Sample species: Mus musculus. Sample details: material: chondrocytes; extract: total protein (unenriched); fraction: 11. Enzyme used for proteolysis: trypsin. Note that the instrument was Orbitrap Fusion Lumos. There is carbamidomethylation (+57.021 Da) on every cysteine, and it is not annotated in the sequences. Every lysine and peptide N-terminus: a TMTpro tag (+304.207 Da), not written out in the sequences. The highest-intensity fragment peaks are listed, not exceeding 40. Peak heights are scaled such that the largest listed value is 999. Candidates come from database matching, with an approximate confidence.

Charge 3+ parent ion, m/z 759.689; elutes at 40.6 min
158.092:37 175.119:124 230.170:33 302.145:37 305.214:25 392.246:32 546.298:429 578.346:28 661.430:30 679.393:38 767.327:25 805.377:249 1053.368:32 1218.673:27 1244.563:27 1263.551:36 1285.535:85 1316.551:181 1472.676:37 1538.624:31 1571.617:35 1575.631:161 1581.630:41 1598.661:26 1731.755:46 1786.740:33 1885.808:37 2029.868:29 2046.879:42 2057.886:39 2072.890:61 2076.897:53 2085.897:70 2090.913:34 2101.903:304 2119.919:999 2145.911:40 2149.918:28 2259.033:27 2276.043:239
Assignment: SVSTPSEAGSQDSGDGAVGSR + a sodium ion in place of a proton (+21.982 Da) (site open) (low)
Observed mass: 2276.045 Da
Fragment matches:
| m/z | ion |
|---|---|
| 175.119 | y(1) |
| 546.298 | y(6) |
| 805.377 | y(9) |
| 1263.551 | y(14) |
| 1598.661 | y(17) |
| 1786.740 | y(19) |
| 1885.808 | y(20) |
| 392.246 | b(1) |
| 578.346 | b(3) |
| 679.393 | b(4) |
| 1472.676 | b(12) |
| 1731.755 | b(15) |
| 158.092 | y(1)-NH3 |
| 302.145 | y(3)-NH3 |
| 1581.630 | y(17)-NH3 |
| 2085.897 | b(20)-NH3 |
| 305.214 | cleaved tag |